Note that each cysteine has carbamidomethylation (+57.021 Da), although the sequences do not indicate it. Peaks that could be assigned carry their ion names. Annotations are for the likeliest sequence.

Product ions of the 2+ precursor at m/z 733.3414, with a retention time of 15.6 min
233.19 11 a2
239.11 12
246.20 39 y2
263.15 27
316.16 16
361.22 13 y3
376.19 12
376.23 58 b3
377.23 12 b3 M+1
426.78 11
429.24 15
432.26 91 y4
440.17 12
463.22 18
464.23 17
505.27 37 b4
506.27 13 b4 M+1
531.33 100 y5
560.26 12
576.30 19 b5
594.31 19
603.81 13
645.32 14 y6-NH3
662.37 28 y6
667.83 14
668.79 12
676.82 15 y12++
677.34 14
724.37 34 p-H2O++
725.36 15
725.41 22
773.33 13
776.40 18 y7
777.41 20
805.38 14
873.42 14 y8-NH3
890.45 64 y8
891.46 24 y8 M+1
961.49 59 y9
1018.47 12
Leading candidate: LFDEANNMVADAR, 0.99
Modified residues: none | Chemical formula: C61H96N18O22S | Precursor mass error: +1.0 ppm | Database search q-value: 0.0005 | Protein match: Rab guanine nucleotide exchange factor SEC2 (SEC2, P17065) | Precursor neutral mass: 1464.668 Da | Order not shown by the fragments: F2-D3, A12-R13

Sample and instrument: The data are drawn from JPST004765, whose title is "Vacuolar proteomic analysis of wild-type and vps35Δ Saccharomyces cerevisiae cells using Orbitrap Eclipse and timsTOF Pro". The sample analysed here came from Saccharomyces cerevisiae. Sample details: strain: BY4741; material: isolated vacuoles; genotype: vps35 deletion; time: stationary phase. The proteins were cleaved with trypsin. Fragment masses are of low resolution, good to about 0.5 m/z.